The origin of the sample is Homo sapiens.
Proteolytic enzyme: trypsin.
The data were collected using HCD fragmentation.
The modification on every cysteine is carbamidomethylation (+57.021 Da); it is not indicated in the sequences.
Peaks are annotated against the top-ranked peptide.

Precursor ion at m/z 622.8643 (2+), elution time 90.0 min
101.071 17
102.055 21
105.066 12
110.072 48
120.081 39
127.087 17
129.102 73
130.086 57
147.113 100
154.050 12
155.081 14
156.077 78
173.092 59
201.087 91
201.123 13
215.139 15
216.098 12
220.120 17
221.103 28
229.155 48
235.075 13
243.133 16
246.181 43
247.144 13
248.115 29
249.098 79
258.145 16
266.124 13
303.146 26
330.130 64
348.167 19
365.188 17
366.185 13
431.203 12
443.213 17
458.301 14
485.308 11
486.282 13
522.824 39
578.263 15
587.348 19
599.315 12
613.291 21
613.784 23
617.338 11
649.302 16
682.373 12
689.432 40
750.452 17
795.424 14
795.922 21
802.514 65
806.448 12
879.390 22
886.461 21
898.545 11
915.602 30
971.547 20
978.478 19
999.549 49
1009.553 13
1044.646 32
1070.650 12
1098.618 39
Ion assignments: y1 +K at 147.113 | y2 +V at 246.181 | y6 at 689.432 | y7 +L at 802.514 | y8 +I at 915.602 | y8^2 at 458.301 | y9 +E at 1044.646 | y9^2 at 522.824 | y10^2 +E at 587.348 | b2 +AE at 201.087 | b3 +E at 330.130 | b4 +I at 443.213 | b8 at 886.461 | b9 +I at 999.549 | b10 +V at 1098.618 | y1-H2O at 129.102 | y1-NH3 at 130.086 | y2-NH3 at 229.155 | a2 at 173.092 | a9 at 971.547 | internal-LS at 201.123 | internal-EI-CO at 215.139 | internal-EI at 243.133 | imm. E at 102.055
Best match: AEEILSRSIVK (prob. 0.99)
Molecular formula: C54H97N15O18; Precursor error: +0.4 ppm; Protein match: Cholinesterase (BCHE, P06276); Residues: 487-497; Taxon: Homo sapiens; Measured neutral mass: 1243.714 Da; Order not fixed by the main ion series: S6-S8